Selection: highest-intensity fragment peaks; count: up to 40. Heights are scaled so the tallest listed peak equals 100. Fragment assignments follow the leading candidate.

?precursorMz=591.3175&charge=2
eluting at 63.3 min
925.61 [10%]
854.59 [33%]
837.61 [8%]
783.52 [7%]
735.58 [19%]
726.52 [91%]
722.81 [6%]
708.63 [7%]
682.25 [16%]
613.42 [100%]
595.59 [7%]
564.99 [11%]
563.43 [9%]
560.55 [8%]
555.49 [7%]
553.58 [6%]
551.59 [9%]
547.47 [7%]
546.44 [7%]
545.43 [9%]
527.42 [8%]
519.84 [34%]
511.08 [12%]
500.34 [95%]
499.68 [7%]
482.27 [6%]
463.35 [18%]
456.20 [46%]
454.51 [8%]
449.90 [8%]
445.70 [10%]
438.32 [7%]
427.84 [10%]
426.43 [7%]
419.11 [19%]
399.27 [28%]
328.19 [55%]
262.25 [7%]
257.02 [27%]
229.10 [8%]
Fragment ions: 262.25 [y2 +SR], 399.27 [y3 +H], 500.34 [y4 +T], 613.42 [y5 +L], 726.52 [y6 +L], 854.59 [y7 +Q], 427.84 [y7 2+], 925.61 [y8 +A], 463.35 [y8 2+], 519.84 [y9 2+ +I], 328.19 [b3 +(fo)-DIA], 456.20 [b4 +Q], 783.52 [b7 +LLT], 482.27 [y4-H2O], 708.63 [y6-H2O], 837.61 [y7-NH3], 454.51 [y8-H2O 2+], 511.08 [y9-H2O 2+], 438.32 [b4-H2O], 229.10 [a2]
Top hit: (fo)-DIAQLLTHSR (prob. 0.90)
Modifications: formylation on the N-terminus
Elemental formula: C50H84N16O17
Calculated monoisotopic mass: 1180.6200 Da
Precursor error: +0.3 ppm
Share of listed intensity explained: 74%
Backbone bonds with an ion: 8 of 9
Neutral mass: 1180.620 Da
Order taken from the database: S9-R10

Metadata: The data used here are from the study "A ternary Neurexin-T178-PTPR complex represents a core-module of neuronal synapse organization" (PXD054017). The study's record names Mus musculus and Rattus norvegicus. Sample conditions: material: brain membrane fraction; treatment: affinity purification with anti-RTN4R; method: Orbitrap Elite, CID top10. Enzymatic digestion was performed using trypsin. Fragment m/z values are accurate only to about 0.5.